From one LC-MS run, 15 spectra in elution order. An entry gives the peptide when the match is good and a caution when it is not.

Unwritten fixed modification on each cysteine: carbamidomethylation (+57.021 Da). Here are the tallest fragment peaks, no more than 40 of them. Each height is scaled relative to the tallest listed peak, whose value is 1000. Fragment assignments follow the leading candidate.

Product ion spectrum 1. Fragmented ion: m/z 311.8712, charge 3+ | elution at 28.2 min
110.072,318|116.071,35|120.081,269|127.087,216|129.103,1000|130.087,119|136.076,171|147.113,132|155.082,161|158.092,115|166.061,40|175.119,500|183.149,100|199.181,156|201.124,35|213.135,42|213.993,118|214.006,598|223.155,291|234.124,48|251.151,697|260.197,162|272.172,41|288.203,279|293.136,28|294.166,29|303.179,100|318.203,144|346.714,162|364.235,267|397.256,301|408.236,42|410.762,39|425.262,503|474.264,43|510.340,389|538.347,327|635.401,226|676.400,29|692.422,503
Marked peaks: 110.072 Imm-H | 158.092 y1-NH3 | 175.119 y1 | 213.135 y3^2 | 288.203 y2 | 318.203 y5^2 | 346.714 y6^2 | 364.235 int. LHI | 408.236 y3-NH3 | 410.762 y7^2 | 425.262 y3 | 538.347 y4 | 635.401 y5 | 692.422 y6
Best candidate: IKGPLHIR
Match confidence: 0.99
Not ruled out: none found
Modified residues: none
Formula: C43H76N14O9
Theoretical neutral mass: 932.5920 Da
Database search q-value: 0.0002
Protein match: Iron-sulfur cluster assembly factor IBA57, mitochondrial (IBA57, Q5T440)
Order not fixed by the main ion series: none

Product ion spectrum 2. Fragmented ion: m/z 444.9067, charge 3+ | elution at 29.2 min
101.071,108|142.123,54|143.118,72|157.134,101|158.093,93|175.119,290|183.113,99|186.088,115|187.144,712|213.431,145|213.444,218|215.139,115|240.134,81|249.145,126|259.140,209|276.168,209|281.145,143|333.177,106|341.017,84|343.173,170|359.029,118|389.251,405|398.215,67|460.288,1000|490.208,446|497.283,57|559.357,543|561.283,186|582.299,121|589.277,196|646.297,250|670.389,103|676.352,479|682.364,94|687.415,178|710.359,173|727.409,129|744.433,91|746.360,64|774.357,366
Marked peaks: 101.071 Imm-Q | 158.093 y1-NH3 | 175.119 y1 | 186.088 int. GQ | 187.144 int. IT-CO | 215.139 int. IT | 259.140 y2-NH3 | 276.168 y2 | 343.173 b3 | 389.251 y3 | 460.288 y4 | 490.208 b4 | 559.357 y5 | 561.283 a5 | 582.299 b6-CH4SO | 589.277 b5 | 646.297 b6 | 670.389 y6-NH3 | 687.415 y6 | 710.359 b7-CH4SO | 727.409 y7-NH3 | 744.433 y7 | 746.360 a7 | 774.357 b7
Best candidate: ARDM(ox)VGQVAITR
Match confidence: 0.99
Not ruled out: none found
Modified residues: oxidation on M4
Formula: C54H97N19O18S
Theoretical neutral mass: 1331.6980 Da
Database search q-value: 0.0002
Protein match: 2-oxoglutarate dehydrogenase complex component E1 (OGDH, Q02218)
Order not fixed by the main ion series: A1-D3

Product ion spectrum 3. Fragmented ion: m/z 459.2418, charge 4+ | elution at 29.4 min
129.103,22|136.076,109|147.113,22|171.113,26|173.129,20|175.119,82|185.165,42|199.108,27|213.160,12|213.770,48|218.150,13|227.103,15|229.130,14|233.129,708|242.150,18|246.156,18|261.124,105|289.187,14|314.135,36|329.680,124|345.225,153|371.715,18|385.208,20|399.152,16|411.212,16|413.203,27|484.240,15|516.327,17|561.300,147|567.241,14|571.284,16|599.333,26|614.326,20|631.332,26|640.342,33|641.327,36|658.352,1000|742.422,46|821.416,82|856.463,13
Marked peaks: 175.119 y1 | 185.165 a2 | 213.160 b2 | 371.715 y6^2 | 516.327 y4 | 742.422 y6 | 821.416 b16-H2O^2 | 856.463 y7
Best candidate: VIPEDGPAAQNPENVKR
Match confidence: 0.90
Not ruled out: none found
Modified residues: none
Formula: C78H128N24O27
Theoretical neutral mass: 1832.9381 Da
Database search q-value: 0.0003
Protein match: 2-oxoglutarate dehydrogenase complex component E1 (OGDH, Q02218)
Order not fixed by the main ion series: V1-I2, P3-Q10, P12-E13, N14-K16

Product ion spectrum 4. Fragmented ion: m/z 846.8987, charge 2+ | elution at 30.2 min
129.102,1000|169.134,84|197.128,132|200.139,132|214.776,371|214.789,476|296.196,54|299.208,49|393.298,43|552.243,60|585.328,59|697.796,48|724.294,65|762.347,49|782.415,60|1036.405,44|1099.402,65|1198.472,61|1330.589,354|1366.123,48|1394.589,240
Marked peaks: 299.208 b3 | 552.243 y4 | 697.796 y12^2 | 724.294 y6 | 1099.402 y9 | 1198.472 y10 | 1330.589 y12-CH4SO | 1394.589 y12
Best candidate: VAKPVVEMDGDEM(ox)TR
Match confidence: 0.90
Not ruled out: none found
Modified residues: oxidation on M13
Formula: C69H117N19O26S2
Theoretical neutral mass: 1691.7859 Da
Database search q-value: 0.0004
Protein match: Isocitrate dehydrogenase [NADP], mitochondrial (IDH2, P48735)
Order not fixed by the main ion series: V1-K3, P4-V5, E7-D9, G10-D11, E12-R15

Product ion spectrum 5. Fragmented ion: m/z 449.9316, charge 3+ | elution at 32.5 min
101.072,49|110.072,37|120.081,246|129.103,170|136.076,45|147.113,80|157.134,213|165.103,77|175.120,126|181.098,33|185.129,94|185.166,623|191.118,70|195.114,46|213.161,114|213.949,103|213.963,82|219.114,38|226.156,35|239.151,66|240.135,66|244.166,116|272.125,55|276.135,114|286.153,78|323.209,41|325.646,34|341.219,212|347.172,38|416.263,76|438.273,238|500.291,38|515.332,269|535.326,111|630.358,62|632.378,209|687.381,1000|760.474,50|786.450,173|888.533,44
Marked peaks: 101.072 Imm-Q | 120.081 Imm-F | 129.103 y1-H2O | 147.113 y1 | 157.134 a2 | 185.129 b2 | 226.156 y2-H2O | 244.166 y2 | 323.209 y3-H2O | 341.219 y3 | 347.172 int. AFQ | 438.273 y4 | 500.291 y9-NH3^2 | 535.326 y5 | 632.378 y6 | 760.474 y7 | 888.533 y8
Best candidate: LAFQQKPPPPPK
Match confidence: 0.99
Not ruled out: none found
Modified residues: none
Formula: C65H102N16O15
Theoretical neutral mass: 1346.7711 Da
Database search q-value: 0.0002
Order not fixed by the main ion series: L1-A2, F3-Q4
Apparently also in the isolation window: LVGDVIQR, 2+, precursor 450.27. Ions: 175.120 y1 | 213.161 b2 | 416.263 y3 | 515.332 y4 | 630.358 y5 | 687.381 y6 | 786.450 y7

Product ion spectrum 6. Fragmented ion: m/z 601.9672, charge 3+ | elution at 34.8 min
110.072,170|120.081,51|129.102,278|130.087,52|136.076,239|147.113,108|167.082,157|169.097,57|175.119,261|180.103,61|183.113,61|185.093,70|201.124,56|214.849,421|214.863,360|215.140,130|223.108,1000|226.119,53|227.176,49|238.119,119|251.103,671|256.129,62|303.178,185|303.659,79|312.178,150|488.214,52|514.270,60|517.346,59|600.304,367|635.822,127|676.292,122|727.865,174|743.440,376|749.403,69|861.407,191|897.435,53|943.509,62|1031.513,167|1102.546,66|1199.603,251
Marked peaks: 136.076 Imm-Y | 167.082 int. PS-H2O | 169.097 int. AP | 175.119 y1 | 185.093 int. PS | 223.108 a2 | 226.119 int. PAG | 238.119 int. PSA-H2O | 251.103 b2 | 256.129 int. PSA | 303.178 y3 | 600.304 y12^2 | 635.822 y13^2 | 676.292 y6 | 727.865 y15^2 | 861.407 y8 | 1031.513 y10 | 1102.546 y11 | 1199.603 y12
Best candidate: SYVPSAPAGLGKEEDAGR
Match confidence: 0.99
Not ruled out: none found
Modified residues: none
Formula: C77H122N22O28
Theoretical neutral mass: 1802.8799 Da
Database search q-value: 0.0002
Protein match: GRAM domain-containing protein 4 (GRAMD4, Q6IC98)
Order not fixed by the main ion series: S1-Y2, P4-S5, G9-L10, G11-K12, E13-D15, A16-G17

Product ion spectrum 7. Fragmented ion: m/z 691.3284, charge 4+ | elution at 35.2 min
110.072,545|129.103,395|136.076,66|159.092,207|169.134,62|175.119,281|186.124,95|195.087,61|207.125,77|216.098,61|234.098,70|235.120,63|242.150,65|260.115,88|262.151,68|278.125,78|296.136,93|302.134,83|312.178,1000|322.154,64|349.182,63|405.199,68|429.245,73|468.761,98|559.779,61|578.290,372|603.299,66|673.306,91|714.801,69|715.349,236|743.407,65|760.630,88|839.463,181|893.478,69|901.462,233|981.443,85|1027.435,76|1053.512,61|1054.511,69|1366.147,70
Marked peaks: 110.072 Imm-H | 136.076 Imm-Y | 159.092 Imm-W | 175.119 y1 | 195.087 int. HG | 207.125 int. PH-CO | 216.098 int. QS | 235.120 int. PH | 262.151 y2 | 278.125 b3-H2O | 296.136 b3 | 349.182 y3 | 559.779 b11-NH3^2 | 578.290 y5 | 603.299 b6 | 715.349 y6 | 901.462 b9
Best candidate: GTHHGLLANPHSIYSEM(ox)WHTQSSR
Match confidence: 0.90
Not ruled out: none found
Modified residues: oxidation on M17
Formula: C119H176N38O37S
Theoretical neutral mass: 2761.2779 Da
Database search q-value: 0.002
Protein match: Iron-sulfur clusters transporter ABCB7, mitochondrial (ABCB7, O75027)
Order not fixed by the main ion series: G1-H3, H4-L6, L7-N9, P10-W18, T20-Q21

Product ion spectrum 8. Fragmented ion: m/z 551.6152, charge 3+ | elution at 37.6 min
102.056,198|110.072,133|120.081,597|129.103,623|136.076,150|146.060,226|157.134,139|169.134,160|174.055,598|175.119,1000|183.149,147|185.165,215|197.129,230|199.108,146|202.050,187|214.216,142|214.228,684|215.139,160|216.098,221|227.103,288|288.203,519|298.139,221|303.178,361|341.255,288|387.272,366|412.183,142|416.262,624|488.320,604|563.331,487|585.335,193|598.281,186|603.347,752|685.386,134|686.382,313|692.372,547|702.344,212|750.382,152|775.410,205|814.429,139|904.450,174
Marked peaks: 102.056 Imm-E | 120.081 Imm-F | 175.119 y1 | 303.178 y2 | 341.255 b3 | 416.262 y3 | 563.331 y4 | 685.386 b6 | 692.372 y5 | 775.410 y6-CH4SO | 814.429 b7 | 904.450 y7-CH4SO
Best candidate: KLVSQEEM(ox)EFIQR
Match confidence: 0.99
Not ruled out: none found
Modified residues: oxidation on M8
Formula: C71H117N19O24S
Theoretical neutral mass: 1651.8240 Da
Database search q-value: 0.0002
Protein match: Alpha-ketoglutarate dehydrogenase component 4 (KGD4, P82909)
Order not fixed by the main ion series: K1-V3, S4-E6

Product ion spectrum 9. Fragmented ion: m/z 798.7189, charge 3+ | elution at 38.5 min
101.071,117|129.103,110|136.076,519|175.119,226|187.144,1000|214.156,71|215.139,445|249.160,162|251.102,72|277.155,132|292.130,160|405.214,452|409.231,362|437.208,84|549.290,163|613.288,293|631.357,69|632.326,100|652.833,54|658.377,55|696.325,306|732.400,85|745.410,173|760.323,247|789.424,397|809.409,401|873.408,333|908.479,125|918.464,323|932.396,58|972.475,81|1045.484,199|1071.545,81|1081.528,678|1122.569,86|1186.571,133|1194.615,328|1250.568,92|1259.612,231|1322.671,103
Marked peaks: 136.076 Imm-Y | 175.119 y1 | 187.144 a2 | 215.139 b2 | 409.231 y3 | 437.208 y7^2 | 549.290 y5-CH4SO | 613.288 y5 | 658.377 b6 | 696.325 y6-CH4SO | 745.410 b7 | 760.323 y6 | 809.409 b15-NH3^2 | 873.408 y7 | 908.479 y8-CH4SO | 972.475 y8 | 1071.545 y9-CH4SO | 1186.571 y10-CH4SO | 1250.568 y10 | 1259.612 b12
Best candidate: TIIDKSSENGVDYVIM(ox)GM(ox)PHR
Match confidence: 0.99
Not ruled out: none found
Modified residues: oxidation on M16 and oxidation on M18
Formula: C101H164N28O35S2
Theoretical neutral mass: 2393.1355 Da
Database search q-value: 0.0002
Protein match: 2-oxoglutarate dehydrogenase complex component E1 (OGDH, Q02218)
Order not fixed by the main ion series: T1-I2, I3-S6, E8-V11, G17-M18, P19-H20

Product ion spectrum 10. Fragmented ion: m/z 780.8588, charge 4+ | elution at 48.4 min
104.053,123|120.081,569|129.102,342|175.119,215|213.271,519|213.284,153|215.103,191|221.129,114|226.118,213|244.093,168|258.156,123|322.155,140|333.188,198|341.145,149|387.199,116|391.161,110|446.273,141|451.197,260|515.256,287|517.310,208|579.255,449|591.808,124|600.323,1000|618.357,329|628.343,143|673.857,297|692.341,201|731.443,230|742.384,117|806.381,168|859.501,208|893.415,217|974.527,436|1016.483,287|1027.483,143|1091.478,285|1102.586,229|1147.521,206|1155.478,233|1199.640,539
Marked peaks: 104.053 Imm-M | 120.081 Imm-F | 175.119 y1 | 258.156 y2-CH4SO | 322.155 y2 | 387.199 y3-CH4SO | 391.161 int. FNE | 451.197 y3 | 515.256 y4-CH4SO | 579.255 y4 | 628.343 y5-CH4SO | 692.341 y5 | 742.384 y6-CH4SO | 806.381 y6 | 893.415 y7 | 1016.483 b9 | 1091.478 y9-CH4SO | 1147.521 b10 | 1155.478 y9
Best candidate: LKEAQNTCAMLTTFNEIDM(ox)SNIQEM(ox)R
Match confidence: 0.90
Not ruled out: none found
Modified residues: oxidation on M19 and oxidation on M25
Formula: C127H210N36O47S4
Theoretical neutral mass: 3119.4032 Da
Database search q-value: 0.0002
Protein match: Dihydrolipoyllysine-residue succinyltransferase component of 2-oxoglutarate dehydrogenase complex, mitochondrial (DLST, P36957)
Order not fixed by the main ion series: L1-A9, L11-I17, D18-M19

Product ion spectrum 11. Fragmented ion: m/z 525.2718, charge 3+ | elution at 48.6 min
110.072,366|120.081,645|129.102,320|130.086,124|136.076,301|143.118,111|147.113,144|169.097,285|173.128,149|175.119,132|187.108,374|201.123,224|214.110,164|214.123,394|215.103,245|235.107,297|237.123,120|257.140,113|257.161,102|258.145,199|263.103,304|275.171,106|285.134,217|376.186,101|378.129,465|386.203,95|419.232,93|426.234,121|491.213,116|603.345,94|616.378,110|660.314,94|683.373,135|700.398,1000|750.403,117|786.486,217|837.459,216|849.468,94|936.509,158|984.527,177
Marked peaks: 110.072 Imm-H | 120.081 Imm-F | 129.102 y1-H2O | 130.086 y1-NH3 | 147.113 y1 | 173.128 int. SL-CO | 187.108 a2 | 201.123 int. SL | 215.103 b2 | 235.107 int. DF-CO | 257.140 int. FH-CO | 257.161 y2-H2O | 258.145 y2-NH3 | 263.103 int. DF | 275.171 y2 | 285.134 int. FH | 376.186 int. FDI | 378.129 int. DFD | 386.203 y3-NH3 | 419.232 y7^2 | 426.234 int. PSLQ | 491.213 int. DFDI | 603.345 y5 | 683.373 y6-NH3 | 700.398 y6 | 837.459 y7 | 984.527 y8
Best candidate: VDFDIFHPSLQQK
Match confidence: 0.99
Not ruled out: none found
Modified residues: none
Formula: C73H108N18O21
Theoretical neutral mass: 1572.7936 Da
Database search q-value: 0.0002
Protein match: NADH dehydrogenase (ubiquinone) complex I, assembly factor 6 (NDUFAF6, Q330K2)
Order not fixed by the main ion series: V1-D2, F3-I5, S9-Q11

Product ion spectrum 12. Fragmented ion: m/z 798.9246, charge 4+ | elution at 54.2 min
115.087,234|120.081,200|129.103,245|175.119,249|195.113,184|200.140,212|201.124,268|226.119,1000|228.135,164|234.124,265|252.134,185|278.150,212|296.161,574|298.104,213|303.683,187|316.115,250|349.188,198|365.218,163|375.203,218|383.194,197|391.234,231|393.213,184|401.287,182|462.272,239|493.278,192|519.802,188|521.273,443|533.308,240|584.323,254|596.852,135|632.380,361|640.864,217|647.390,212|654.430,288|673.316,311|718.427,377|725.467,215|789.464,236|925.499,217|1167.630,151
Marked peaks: 175.119 y1 | 200.140 b2 | 228.135 int. LGG | 401.287 y3 | 519.802 b9^2 | 584.323 b10^2 | 640.864 b11^2 | 647.390 y5 | 654.430 y6-CH4SO | 718.427 y6 | 725.467 y7-CH4SO | 789.464 y7 | 925.499 b8 | 1167.630 b10
Best candidate: KATRPEELLELLGGSHDLDSNQAAM(ox)VLIR
Match confidence: 0.90
Not ruled out: none found
Modified residues: oxidation on M25
Formula: C136H230N40O46S
Theoretical neutral mass: 3191.6609 Da
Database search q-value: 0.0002
Protein match: FAST kinase domain-containing protein 4 (TBRG4, Q969Z0)
Order not fixed by the main ion series: K1-A2, T3-L8, L12-Q22, M25-V26

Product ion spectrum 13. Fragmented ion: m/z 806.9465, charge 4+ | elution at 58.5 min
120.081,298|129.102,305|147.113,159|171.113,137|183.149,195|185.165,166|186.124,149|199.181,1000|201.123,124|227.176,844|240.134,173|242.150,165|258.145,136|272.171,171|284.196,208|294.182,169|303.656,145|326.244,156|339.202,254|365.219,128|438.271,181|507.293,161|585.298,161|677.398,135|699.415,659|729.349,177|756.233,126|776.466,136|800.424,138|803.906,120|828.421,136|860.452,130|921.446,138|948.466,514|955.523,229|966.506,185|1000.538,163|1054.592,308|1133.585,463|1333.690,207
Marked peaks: 120.081 Imm-F | 129.102 y1-H2O | 147.113 y1 | 171.113 int. VA | 186.124 int. GK | 199.181 a2 | 201.123 int. TV | 227.176 b2 | 240.134 int. TVG-H2O | 242.150 int. IGA | 258.145 int. TVG | 284.196 int. LVA | 294.182 y2 | 326.244 b3 | 339.202 int. PIGA | 365.219 y3 | 803.906 y14^2 | 860.452 y15^2 | 948.466 y8 | 955.523 b9 | 1054.592 b10 | 1133.585 y10 | 1333.690 y12
Best candidate: ILVAEGTRDVPIGAIICITVGKPEDIEAFK
Match confidence: 0.90
Not ruled out: none found
Modified residues: only the fixed ones
Formula: C145H242N36O44S
Theoretical neutral mass: 3223.7526 Da
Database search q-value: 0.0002
Protein match: Dihydrolipoyllysine-residue acetyltransferase component of pyruvate dehydrogenase complex, mitochondrial (DLAT, P10515)
Order not fixed by the main ion series: A4-D9, P11-I15, C17-I18, T19-V20, G21-K22, P23-E27

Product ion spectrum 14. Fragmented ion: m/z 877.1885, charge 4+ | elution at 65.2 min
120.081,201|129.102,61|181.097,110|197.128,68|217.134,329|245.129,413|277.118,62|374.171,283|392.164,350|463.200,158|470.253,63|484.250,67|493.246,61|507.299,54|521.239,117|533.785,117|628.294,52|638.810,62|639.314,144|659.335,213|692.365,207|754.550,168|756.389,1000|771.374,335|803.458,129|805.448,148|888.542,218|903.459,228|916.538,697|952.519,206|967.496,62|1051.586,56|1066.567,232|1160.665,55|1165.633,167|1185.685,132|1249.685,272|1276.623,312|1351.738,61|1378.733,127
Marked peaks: 120.081 Imm-F | 129.102 y1-H2O | 197.128 int. PV | 217.134 int. PF-CO | 245.129 int. PF | 277.118 int. FE | 374.171 int. PFE | 484.250 b9^2 | 521.239 int. PFEF | 533.785 b10^2 | 638.810 y11^2 | 639.314 b6-H2O | 659.335 y6 | 756.389 y7 | 771.374 b7 | 903.459 y8 | 967.496 b9 | 1066.567 b10 | 1165.633 b11 | 1276.623 y11
Best candidate: SAIRDNNPVVVLENELM(ox)YGVPFEFPPEAQSK
Match confidence: 0.90
Not ruled out: none found
Modified residues: oxidation on M17
Formula: C157H241N39O50S
Theoretical neutral mass: 3504.7235 Da
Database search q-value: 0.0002
Protein match: Pyruvate dehydrogenase E1 component subunit beta, mitochondrial (PDHB, P11177)
Order not fixed by the main ion series: S1-N7, P8-V9, L12-V20, P21-E23, P26-K31

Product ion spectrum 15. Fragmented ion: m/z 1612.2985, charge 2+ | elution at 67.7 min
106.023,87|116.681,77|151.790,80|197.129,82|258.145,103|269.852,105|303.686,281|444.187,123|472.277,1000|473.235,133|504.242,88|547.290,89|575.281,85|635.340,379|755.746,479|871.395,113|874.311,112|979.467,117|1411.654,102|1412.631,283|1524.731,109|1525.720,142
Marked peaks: 197.129 int. PV | 258.145 y2-H2O | 444.187 b5-H2O | 472.277 y4 | 547.290 a6 | 575.281 b6 | 635.340 y5 | 871.395 b9-NH3 | 979.467 y8 | 1411.654 y13 | 1524.731 y14
Best candidate: AFAGDIANQLATDAVQILGGNGFNTEYPVEK
Match confidence: 0.60
Not ruled out: none found

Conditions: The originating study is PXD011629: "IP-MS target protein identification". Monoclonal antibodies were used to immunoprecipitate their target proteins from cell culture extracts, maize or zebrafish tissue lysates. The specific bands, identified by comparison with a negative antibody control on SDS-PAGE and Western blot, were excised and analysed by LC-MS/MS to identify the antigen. Proteins were proteolysed with trypsin. The technique used to fragment the peptides was HCD.